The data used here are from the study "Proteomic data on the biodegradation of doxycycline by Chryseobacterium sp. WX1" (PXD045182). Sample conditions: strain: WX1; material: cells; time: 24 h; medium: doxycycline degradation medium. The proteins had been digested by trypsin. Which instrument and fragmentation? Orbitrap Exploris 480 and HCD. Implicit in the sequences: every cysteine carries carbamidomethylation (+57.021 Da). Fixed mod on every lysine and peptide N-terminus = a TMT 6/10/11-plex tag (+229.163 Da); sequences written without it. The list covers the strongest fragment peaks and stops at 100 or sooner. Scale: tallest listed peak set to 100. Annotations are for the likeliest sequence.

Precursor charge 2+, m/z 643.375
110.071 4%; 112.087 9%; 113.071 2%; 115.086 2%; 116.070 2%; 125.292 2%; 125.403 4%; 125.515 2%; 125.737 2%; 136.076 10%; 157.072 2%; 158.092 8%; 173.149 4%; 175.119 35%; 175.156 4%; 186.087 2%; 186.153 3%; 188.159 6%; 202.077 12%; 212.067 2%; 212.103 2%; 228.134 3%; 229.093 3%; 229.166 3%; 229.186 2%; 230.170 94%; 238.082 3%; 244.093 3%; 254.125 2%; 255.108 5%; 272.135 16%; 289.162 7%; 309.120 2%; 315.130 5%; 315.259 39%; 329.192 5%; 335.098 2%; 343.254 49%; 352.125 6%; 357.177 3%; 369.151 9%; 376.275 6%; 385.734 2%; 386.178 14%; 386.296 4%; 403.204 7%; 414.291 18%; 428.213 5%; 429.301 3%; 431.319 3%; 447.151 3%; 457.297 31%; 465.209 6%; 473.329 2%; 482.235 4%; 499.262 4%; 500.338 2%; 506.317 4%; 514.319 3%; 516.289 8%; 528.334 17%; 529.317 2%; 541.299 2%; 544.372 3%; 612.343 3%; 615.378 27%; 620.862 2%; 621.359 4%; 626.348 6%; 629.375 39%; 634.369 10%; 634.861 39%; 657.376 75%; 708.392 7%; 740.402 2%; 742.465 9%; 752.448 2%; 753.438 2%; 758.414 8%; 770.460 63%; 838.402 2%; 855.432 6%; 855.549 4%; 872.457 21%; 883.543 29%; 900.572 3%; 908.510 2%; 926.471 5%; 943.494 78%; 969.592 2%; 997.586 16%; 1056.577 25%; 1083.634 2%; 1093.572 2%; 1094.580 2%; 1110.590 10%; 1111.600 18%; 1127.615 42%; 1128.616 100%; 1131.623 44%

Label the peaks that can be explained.
175.119,y1 +R
289.162,y2 +N
403.204,y3 +N
516.289,y4 +L
629.375,y5 +L
758.414,y6 +E
872.457,y7 +N
943.494,y8 +A
343.254,b1 +I
414.291,b2 +A
528.334,b3 +N
657.376,b4 +E
770.460,b5 +L
883.543,b6 +L
997.586,b7 +N
158.092,y1-NH3
272.135,y2-NH3
386.178,y3-NH3
499.262,y4-NH3
612.343,y5-NH3
740.402,y6-H2O
855.432,y7-NH3
926.471,y8-NH3
752.448,b5-H2O
753.438,b5-NH3
315.259,a1
386.296,a2
500.338,a3
742.465,a5
855.549,a6
969.592,a7
634.369,precursor-H2O^2
634.861,precursor-NH3^2
186.087,internal-AN
228.134,internal-LN
229.093,internal-NN
244.093,internal-NE
315.130,internal-ANE
357.177,internal-NEL
428.213,internal-ANEL
112.087,immonium R-NH3
230.170,whole tag

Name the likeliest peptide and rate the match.
IANELLNNR
Match confidence: confident, 99%

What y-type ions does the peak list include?
y1, y2, y3, y4, y5, y6, y7 and y8.

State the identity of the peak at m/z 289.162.
The annotation at m/z 289.162 is y2, which stands for the last 2 residues (NR), charge 1+.